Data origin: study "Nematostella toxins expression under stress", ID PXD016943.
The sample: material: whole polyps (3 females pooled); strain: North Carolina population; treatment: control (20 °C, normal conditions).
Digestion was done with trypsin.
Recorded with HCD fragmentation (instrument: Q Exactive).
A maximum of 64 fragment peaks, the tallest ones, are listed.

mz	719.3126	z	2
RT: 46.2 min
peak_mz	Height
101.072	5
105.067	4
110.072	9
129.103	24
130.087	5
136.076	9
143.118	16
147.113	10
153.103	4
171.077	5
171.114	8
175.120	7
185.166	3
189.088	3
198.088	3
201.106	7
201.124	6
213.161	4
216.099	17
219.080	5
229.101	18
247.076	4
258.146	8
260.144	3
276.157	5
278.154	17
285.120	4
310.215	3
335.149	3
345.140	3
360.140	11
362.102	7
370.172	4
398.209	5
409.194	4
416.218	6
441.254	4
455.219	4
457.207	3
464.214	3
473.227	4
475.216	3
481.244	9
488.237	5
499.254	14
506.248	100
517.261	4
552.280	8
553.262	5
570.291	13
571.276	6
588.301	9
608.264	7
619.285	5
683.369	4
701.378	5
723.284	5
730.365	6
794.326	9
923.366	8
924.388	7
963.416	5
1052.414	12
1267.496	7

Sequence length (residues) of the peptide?
The peptide has 12 residues.

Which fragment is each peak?
101.072  Imm-Q
143.118  a2+
153.103  b2-H2O+
171.114  b2+
175.120  y1+
258.146  b3+
335.149  y2+
608.264  y4+
723.284  y5+
794.326  y6+
923.366  y7+
1052.414  y8+
1267.496  y10+

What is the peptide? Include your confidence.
{"AVSQEEADSWC(cam)R": "confident"}

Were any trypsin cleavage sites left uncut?
There are none.

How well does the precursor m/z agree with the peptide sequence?
The theoretical m/z is 719.3068, which gives an error of +8.1 ppm.